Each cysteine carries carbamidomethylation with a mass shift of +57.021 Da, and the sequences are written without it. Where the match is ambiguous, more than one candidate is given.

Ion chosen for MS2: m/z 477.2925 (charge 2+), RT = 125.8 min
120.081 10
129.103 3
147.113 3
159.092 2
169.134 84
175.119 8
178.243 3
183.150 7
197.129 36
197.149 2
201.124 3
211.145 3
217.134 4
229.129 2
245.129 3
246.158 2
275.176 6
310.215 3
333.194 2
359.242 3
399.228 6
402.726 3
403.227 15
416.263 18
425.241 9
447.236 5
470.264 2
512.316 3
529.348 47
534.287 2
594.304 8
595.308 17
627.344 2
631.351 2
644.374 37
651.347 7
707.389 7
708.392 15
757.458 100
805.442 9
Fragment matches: {"175.119": "y1 +R", "246.158": "y2 +A", "359.242": "y3 +L", "416.263": "y4 +G", "529.348": "y5 +I", "644.374": "y6 +D", "757.458": "y7 +L", "197.129": "b2 +(+26.02)-AV", "310.215": "b3 +L", "425.241": "b4 +D", "229.129": "y2-NH3", "512.316": "y5-NH3", "627.344": "y6-NH3", "169.134": "a2", "399.228": "int(LDIG)"}
Best match: (+26.02)-AVLDIGLAR 85% or something unlisted 15%
Precursor mass error: -0.1 ppm
Share of listed intensity explained: 71%
Bond coverage: 7 of 8
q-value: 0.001
Order not fixed by the main ion series: A1-V2

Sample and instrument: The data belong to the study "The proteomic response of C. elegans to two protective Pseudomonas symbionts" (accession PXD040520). The sample material stems from Caenorhabditis elegans. About 1,500 worms per replicate were lysed with SDS/guanidinium buffer, sonicated with glass beads, reduced, alkylated and digested by SP3. Label-free DDA HCD nanoLC-MS/MS used a 2 h gradient on a 50 cm C18 column with an Orbitrap Fusion Lumos. The sample: material: whole body; genotype: wild type; treatment: Escherichia coli OP50 (control); time: 12 h post L4 (young adult); medium: peptone-free medium plates. The peptides result from digestion with trypsin. Spectra from Orbitrap Fusion Lumos, fragmentation method HCD.